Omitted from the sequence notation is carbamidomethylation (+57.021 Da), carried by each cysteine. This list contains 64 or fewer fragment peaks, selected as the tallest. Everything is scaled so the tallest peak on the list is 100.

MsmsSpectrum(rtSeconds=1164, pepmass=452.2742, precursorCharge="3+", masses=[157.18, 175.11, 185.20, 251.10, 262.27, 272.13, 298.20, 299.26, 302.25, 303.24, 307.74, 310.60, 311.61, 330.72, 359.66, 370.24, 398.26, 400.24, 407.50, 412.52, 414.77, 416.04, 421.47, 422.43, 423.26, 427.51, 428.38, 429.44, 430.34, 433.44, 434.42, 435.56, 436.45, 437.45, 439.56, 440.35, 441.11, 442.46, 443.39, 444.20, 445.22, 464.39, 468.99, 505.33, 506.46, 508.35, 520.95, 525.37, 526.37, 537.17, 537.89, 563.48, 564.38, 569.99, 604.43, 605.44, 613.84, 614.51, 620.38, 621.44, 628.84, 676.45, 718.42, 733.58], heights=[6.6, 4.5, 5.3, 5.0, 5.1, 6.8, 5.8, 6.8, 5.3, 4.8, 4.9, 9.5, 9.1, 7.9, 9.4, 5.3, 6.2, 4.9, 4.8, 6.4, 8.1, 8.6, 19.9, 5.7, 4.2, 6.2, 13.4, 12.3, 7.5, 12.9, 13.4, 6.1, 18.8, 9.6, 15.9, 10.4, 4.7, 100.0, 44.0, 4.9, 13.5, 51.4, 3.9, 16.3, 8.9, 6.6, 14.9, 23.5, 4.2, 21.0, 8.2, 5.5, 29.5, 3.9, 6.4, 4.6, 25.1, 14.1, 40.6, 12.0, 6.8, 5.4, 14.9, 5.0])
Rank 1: KWIPPLGYRPK
Confidence: 90%
Explained intensity: 28%
From protein: Uncharacterized protein (Tb06.4M18.770, Q584S1)
Protein positions: 12-22
Order taken from the database: Y8-K11
Identified fragments:
m/z 464.39: y(8)^2
m/z 620.38: y(5)
m/z 613.84: y(10)^2
m/z 525.37: b(4)
m/z 520.95: y(9)^2
m/z 428.38: b(3)
m/z 621.44: y(5) isotope
m/z 310.60: y(5)^2
m/z 416.04: y(7)^2
m/z 508.35: b(4)-NH3
m/z 298.20: b(2)-NH3
m/z 563.48: y(4)
m/z 733.58: y(6)
m/z 526.37: b(4) isotope

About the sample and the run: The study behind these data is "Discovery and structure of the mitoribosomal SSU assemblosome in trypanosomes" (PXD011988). Species sampled: Trypanosoma brucei brucei TREU927. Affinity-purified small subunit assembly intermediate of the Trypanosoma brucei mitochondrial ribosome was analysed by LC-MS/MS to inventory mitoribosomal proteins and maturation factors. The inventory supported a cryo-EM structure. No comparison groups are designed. Conditions of this sample: strain: TREU927; material: affinity-purified mitoribosomal small subunit assembly intermediate. The digesting enzyme was trypsin. Tandem mass spectra were obtained on LTQ Orbitrap Elite. MS2 resolution: low (0.5 m/z tolerance).